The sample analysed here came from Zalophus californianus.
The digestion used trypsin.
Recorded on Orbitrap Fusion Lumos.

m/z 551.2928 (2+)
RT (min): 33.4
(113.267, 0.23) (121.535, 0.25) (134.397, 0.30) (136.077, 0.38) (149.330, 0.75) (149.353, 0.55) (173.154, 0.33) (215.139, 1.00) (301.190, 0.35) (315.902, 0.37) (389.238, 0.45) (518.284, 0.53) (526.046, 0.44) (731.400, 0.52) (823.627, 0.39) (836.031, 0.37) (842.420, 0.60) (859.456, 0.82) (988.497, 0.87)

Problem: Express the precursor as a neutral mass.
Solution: 1100.571 Da = 2 × (m/z − 1.00728).

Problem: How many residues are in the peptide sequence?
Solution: The peptide is 9 residues long.

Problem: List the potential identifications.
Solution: IEQNVEELK, 99%

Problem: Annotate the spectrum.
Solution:
- 215.14: a2
- 988.50: y8
- 859.46: y7
- 842.42: y7-NH3
- 518.28: y4
- 731.40: y6
- 389.24: y3